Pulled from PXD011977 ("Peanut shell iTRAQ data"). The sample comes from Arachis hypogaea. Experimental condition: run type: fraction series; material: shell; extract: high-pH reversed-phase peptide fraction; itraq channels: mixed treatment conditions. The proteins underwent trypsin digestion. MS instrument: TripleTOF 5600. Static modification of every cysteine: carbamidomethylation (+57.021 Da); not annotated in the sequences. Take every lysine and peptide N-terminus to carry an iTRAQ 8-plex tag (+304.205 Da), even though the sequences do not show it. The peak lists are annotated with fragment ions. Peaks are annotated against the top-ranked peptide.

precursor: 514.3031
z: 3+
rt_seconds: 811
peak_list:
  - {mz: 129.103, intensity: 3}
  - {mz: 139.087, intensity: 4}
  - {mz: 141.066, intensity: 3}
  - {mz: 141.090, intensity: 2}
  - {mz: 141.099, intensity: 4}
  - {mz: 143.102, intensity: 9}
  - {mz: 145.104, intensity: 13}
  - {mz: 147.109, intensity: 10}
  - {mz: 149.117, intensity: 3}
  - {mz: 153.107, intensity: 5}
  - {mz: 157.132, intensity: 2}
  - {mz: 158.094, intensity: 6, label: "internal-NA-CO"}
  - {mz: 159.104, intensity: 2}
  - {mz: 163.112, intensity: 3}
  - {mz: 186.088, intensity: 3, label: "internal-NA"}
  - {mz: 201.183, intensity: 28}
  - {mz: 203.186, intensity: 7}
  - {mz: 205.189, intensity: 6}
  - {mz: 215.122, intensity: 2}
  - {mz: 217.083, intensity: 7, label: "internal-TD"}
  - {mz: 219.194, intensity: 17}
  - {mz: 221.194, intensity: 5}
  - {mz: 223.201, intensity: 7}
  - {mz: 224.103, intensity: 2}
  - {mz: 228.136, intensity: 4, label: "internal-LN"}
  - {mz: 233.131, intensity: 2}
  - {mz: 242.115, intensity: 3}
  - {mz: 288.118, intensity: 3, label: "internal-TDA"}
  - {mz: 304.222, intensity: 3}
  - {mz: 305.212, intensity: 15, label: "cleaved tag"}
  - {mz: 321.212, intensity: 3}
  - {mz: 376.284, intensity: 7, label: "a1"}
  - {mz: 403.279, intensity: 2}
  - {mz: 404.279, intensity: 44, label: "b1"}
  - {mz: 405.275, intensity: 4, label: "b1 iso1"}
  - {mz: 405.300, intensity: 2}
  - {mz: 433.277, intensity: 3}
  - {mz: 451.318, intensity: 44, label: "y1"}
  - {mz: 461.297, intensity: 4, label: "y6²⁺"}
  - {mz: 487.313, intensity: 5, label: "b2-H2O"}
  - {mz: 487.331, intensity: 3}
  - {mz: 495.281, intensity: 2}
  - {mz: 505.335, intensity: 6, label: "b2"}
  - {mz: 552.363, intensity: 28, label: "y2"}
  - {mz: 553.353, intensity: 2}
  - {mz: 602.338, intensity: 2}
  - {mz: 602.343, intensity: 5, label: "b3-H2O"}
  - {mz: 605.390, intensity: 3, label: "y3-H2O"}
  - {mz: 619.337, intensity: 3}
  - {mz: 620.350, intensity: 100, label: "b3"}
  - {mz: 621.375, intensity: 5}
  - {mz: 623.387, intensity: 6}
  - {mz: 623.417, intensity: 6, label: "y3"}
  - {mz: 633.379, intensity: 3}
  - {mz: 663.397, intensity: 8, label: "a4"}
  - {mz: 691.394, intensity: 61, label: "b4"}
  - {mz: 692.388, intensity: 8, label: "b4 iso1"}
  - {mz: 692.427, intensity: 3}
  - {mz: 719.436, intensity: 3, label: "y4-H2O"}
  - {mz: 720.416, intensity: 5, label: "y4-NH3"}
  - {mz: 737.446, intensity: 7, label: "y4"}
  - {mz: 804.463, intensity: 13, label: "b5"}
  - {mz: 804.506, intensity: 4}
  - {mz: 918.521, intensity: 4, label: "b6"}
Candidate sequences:
1. VTDALNATK (prob. 99%)
Modifications: only the fixed ones
Backbone bonds with an ion: 8 of 8
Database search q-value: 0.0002